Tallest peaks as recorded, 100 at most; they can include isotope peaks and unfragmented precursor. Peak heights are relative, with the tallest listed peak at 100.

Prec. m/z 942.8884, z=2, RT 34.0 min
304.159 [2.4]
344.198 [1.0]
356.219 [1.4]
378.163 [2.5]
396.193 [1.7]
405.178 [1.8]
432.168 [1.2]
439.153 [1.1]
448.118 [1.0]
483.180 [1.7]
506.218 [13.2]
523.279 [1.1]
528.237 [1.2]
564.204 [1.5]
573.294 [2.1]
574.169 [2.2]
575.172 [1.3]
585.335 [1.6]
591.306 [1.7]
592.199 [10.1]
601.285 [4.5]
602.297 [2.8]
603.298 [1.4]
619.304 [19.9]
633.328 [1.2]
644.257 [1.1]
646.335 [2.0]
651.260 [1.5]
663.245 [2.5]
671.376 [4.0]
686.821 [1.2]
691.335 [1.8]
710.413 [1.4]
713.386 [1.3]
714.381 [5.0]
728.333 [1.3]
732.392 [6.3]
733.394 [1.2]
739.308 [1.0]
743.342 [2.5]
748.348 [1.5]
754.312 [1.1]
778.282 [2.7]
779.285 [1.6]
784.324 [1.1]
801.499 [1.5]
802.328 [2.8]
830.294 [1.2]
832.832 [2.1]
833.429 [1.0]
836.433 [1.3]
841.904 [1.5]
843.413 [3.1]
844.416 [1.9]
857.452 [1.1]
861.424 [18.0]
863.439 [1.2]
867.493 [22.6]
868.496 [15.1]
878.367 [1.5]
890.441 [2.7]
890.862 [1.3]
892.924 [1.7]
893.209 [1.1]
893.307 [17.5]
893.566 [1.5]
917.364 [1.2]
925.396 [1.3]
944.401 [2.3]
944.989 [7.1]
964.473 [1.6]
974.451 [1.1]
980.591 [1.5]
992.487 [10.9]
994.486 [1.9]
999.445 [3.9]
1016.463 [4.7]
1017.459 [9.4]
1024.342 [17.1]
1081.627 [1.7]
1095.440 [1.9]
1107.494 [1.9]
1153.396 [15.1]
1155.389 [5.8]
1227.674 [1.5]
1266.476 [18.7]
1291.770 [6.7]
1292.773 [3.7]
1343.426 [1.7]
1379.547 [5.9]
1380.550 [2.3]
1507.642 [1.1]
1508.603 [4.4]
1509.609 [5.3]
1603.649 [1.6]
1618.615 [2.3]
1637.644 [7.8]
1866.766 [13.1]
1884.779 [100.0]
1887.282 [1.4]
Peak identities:
304.159 → y2
378.163 → b3
506.218 → b4
591.306 → a5
601.285 → b5-H2O
619.304 → b5
663.245 → y5
714.381 → b6-H2O
732.392 → b6
733.394 → b6 13C
754.312 → y12 2+
778.282 → y6
779.285 → y6 13C
833.429 → a7
843.413 → b7-H2O
844.416 → b7-H2O 13C
861.424 → b7
893.307 → y7
964.473 → a8
974.451 → b8-H2O
992.487 → b8
1024.342 → y8
1107.494 → b9
1153.396 → y9
1266.476 → y10
1379.547 → y11
1380.550 → y11 13C
1507.642 → y12
1618.615 → y13-H2O
Assignment: TFEQILEMDDDEDER (high, 99%)
Modified residues: none
Elemental formula: C77H117N19O34S
Monoisotopic mass: 1883.7731 Da
From protein: HPt domain-containing protein (PDIGIT_LOCUS1043, A0A9W4U4J8)
Neutral mass: 1883.762 Da
Specificity: one end was not made by the enzyme

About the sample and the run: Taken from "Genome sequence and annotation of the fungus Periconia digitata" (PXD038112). The sample was prepared from Periconia digitata. Mycelium ground in liquid nitrogen, sequential Tris/NaCl/urea/guanidine extraction, reduction, alkylation, trypsin digestion, C18 cleanup; nanoUHPLC timsTOF Pro PASEF DDA, Aurora C18 column, 57 min gradient. The peptides come from proteins digested with trypsin. Instrument = timsTOF Pro.